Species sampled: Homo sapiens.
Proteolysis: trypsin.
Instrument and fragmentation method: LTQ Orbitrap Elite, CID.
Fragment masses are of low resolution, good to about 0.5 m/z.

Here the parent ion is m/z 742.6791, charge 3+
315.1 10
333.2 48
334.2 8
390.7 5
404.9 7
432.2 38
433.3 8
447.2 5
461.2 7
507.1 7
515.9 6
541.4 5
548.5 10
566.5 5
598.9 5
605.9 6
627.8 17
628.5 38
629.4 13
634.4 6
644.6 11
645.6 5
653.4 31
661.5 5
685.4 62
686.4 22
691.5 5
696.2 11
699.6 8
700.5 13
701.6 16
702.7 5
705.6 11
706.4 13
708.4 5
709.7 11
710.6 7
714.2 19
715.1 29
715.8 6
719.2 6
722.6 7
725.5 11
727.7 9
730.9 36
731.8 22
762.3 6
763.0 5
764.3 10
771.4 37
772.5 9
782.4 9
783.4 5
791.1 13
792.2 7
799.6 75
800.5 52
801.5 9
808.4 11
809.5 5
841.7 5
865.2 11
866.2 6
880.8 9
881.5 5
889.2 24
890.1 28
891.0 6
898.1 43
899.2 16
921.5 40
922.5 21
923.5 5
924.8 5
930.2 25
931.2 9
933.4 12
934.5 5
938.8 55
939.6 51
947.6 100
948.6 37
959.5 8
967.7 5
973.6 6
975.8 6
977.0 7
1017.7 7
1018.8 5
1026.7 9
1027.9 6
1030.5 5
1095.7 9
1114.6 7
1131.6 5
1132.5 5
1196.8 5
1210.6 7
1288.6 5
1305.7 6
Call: NM[Oxidation]VHPNVIC[Carbamidomethyl]DGC[Propionamide]NGPVVGTR
Assignment confidence: 75%
Lower-ranked matches: none in contention
Observed mass: 2225.015 Da
Peaks accounted for: 315.1 -> y3-18 or y6(2+) | 333.2 -> y3 | 432.2 -> y4 | 433.3 -> y4 iso1 | 461.2 -> b8(2+) | 515.9 -> y10(2+) | 598.9 -> b10(2+) | 628.5 -> y6 | 629.4 -> y6 iso1 | 653.4 -> y12(2+) | 685.4 -> y7 | 686.4 -> y7 iso1 | 705.6 -> b12-18(2+) | 709.7 -> y13(2+) | 714.2 -> b12(2+) | 771.4 -> b13(2+) | 782.4 -> y8-17 | 783.4 -> y8-17 iso1 | 791.1 -> b14-18(2+) | 799.6 -> y8 | 808.4 -> b7 | 809.5 -> b7 iso1 | 865.2 -> y16(2+) | 898.1 -> b16(2+) | 921.5 -> b8 | 922.5 -> b8 iso1 | 933.4 -> y17(2+) | 947.6 -> b17(2+) | 973.6 -> y9 | 1026.7 -> b19(2+) | 1030.5 -> y10 | 1305.7 -> y12